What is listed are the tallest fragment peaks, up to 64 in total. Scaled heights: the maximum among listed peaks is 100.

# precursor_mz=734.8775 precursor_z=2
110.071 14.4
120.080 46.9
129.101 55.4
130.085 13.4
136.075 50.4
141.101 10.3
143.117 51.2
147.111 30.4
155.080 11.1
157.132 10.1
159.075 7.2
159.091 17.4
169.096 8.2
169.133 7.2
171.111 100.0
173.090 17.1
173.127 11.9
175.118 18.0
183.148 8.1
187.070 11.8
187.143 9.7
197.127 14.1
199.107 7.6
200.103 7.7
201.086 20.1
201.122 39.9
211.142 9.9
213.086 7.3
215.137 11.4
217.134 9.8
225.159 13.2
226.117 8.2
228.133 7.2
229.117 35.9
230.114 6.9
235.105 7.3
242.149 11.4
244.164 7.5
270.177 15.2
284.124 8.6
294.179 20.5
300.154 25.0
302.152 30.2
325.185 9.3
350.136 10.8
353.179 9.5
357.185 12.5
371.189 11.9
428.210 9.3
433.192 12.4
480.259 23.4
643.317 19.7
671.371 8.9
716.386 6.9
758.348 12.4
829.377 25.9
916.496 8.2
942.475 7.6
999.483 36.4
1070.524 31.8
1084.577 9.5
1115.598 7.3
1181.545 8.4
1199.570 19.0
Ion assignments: 147.11 y1, 294.18 y2, 480.26 y3, 643.32 y4, 758.35 y5, 829.38 y6, 942.48 y7, 999.48 y8, 1070.52 y9, 1199.57 y10, 171.11 b2, 270.18 b3, 129.10 y1-H2O, 130.09 y1-NH3, 1181.55 y10-H2O, 143.12 a2, 159.08 int(AD-CO), 173.09 int(EA-CO), 187.07 int(AD), 201.09 int(EA), 201.12 int(VE-CO), 229.12 int(VE), 242.15 int(AGI), 300.15 int(AVE), 371.19 int(AVEA), 120.08 immonium F, 136.08 immonium Y, 159.09 immonium W
Putative IDs:
1. VAVEAGIADYWFK (0.99)
Chemical formula: C71H101N15O19
Explained intensity: 67%
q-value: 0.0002

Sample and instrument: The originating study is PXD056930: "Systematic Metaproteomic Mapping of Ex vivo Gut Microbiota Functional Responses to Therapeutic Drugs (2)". Experimental condition: organism: human gut metagenome; material: feces (ex vivo cultured gut microbiota). Enzymatic digestion was performed using trypsin. Recorded with HCD fragmentation (instrument: Orbitrap Exploris 480).